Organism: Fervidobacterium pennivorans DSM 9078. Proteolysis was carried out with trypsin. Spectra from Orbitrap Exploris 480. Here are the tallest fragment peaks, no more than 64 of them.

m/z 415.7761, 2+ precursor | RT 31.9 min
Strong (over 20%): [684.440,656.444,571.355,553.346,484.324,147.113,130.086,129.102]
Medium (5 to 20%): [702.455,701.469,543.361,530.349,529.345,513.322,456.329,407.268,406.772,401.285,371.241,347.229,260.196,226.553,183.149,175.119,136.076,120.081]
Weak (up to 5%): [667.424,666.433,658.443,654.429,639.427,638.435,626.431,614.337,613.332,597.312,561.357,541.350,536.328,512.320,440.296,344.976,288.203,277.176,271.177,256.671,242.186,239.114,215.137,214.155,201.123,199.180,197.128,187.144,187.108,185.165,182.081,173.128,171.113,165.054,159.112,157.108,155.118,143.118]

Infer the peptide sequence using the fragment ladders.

Charge 2+ and m/z 415.7761 put the neutral mass of the precursor at 829.538 Da.

For the y series, read from the C-terminus and start from water plus a proton (19.018):
y1 147.113: +128.095 = K
y2 260.196: +113.083 = L/I
y3 347.229: +87.033 = S
y5 561.357: +214.128 = possibly L/I + T (order not shown)
Intact peptide (MH+) less the final y ion: 269.19 = possibly L/I + R (order not shown)

In the b series, reading runs from the N-terminus and begins at a proton (1.007):
b(n) 371.241: +370.234 = a stretch of undetermined residues
b(n) 484.324: +113.083 = L/I
b(n) 571.355: +87.031 = S
b(n) 684.440: +113.085 = L/I
Step from the last b ion to MH+ less water: 128.09 = K

Across the two ladders, b 371.241 to the complement of y 561.357: 101.05 = T

What the steps support is [269.19]TLSLK; they leave the rest open. Each L may be isoleucine.

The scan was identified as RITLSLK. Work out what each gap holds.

RI weighs 269.185, for the gap of 269.19.
Total: 829.539 Da calculated, 829.538 Da from the precursor.

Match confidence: very strong
Fragment matches:
147.113 → y1+
260.196 → y2+
347.229 → y3+
561.357 → y5+
371.241 → b3+
484.324 → b4+
571.355 → b5+
684.440 → b6+
129.102 → y1-H2O+
130.086 → y1-NH3+
242.186 → y2-H2O+
553.346 → b5-H2O+
277.176 → b5-H2O++
666.433 → b6-H2O+
456.329 → a4+
543.361 → a5+
656.444 → a6+
406.772 → prec-H2O++
173.128 → int LS-CO
187.144 → int IT-CO
197.128 → int IT-H2O
201.123 → int LS
215.137 → int IT